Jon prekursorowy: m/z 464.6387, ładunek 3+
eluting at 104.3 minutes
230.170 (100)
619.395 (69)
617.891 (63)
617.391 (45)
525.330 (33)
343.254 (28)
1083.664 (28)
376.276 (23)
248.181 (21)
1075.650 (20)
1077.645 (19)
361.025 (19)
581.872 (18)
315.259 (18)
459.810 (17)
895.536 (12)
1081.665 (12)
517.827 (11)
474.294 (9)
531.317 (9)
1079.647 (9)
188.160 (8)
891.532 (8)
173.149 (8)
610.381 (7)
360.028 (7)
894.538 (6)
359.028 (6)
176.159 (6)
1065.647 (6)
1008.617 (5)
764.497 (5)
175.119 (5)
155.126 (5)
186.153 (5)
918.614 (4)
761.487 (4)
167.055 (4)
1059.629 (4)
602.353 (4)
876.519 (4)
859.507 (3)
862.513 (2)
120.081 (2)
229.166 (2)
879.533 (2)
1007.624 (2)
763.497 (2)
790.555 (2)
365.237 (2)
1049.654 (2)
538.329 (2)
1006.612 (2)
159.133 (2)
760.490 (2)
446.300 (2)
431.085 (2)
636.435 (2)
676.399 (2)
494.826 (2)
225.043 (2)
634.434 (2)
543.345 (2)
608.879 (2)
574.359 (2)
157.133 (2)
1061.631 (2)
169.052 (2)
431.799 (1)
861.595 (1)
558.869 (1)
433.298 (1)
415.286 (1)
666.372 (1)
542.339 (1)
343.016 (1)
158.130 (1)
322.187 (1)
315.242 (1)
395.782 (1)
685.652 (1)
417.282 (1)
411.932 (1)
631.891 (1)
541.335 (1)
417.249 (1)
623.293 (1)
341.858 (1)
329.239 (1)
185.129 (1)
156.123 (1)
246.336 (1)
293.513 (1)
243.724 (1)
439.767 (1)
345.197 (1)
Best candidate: [+229.1629]-LMGAGK[+229.1629]K[+229.1629]
ID confidence: 95%
Mods: a TMT 6/10/11-plex tag on the N-terminus, a TMT 6/10/11-plex tag on K6 and a TMT 6/10/11-plex tag on K7 | Formula: C54[13C]12H117N12[15N]3O14S | Calculated mass: 1390.8939 Da | Mass error: +0.3 ppm | Matched intensity: 33% | Bond coverage: 5 of 6 | Organism: Homo sapiens | Neutral mass: 1390.894 Da
What each peak is: 376.276 [y1], 790.555 [y3], 395.782 [y3^2], 861.595 [y4], 918.614 [y5], 459.810 [y5^2], 1049.654 [y6], 525.330 [y6^2], 343.254 [b1], 474.294 [b2], 531.317 [b3], 602.353 [b4], 315.259 [a1], 446.300 [a2], 574.359 [a4], 230.170 [whole tag]

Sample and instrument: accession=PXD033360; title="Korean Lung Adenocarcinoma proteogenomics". The sample is from Homo sapiens. The sample: material: lung tissue; clinical group: never-smoker lung adenocarcinoma without EGFR or ALK alteration; extract: tryptic peptides, high-pH reversed-phase fraction, global proteome; fraction: 8. Digestion: trypsin. Run on Q Exactive, fragmented with HCD.